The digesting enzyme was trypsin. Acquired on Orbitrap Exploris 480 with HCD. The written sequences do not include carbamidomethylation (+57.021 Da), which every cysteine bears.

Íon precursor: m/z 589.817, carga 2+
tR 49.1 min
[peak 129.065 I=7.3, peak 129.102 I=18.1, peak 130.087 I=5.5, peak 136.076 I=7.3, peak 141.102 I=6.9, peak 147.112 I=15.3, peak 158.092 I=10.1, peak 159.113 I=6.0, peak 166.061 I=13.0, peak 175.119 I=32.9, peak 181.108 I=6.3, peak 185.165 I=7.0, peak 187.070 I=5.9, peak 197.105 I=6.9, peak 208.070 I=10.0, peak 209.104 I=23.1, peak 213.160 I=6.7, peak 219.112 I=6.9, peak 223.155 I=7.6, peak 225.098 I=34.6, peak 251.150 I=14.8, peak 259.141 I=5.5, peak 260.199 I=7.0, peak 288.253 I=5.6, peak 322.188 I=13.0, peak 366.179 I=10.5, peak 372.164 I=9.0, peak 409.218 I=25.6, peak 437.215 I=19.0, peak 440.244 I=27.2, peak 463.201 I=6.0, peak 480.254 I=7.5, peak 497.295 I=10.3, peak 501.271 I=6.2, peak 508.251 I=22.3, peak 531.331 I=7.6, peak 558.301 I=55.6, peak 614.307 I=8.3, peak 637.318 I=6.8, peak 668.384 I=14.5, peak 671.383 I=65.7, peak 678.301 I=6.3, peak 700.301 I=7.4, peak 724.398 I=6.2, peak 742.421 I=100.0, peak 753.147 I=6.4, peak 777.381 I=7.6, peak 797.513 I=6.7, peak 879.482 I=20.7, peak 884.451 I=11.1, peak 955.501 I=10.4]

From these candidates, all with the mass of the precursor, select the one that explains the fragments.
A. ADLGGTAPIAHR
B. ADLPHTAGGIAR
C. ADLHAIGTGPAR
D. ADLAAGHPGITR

C - ADLHAIGTGPAR. Totals of matched b and y ions: 4 for A, 4 for B, 9 for C and 4 for D.

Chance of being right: 99%
Fragment assignments:
158.092,y1-NH3+
175.119,y1+
181.108,internal HA-CO
187.070,b2+
209.104,internal HA
223.155,internal LH-CO
251.150,internal LH
322.188,internal LHA
366.179,internal DLH
409.218,a4+
437.215,b4+
440.244,y9++
480.254,a5+
508.251,b5+
558.301,y6+
671.383,y7+
742.421,y8+
879.482,y9+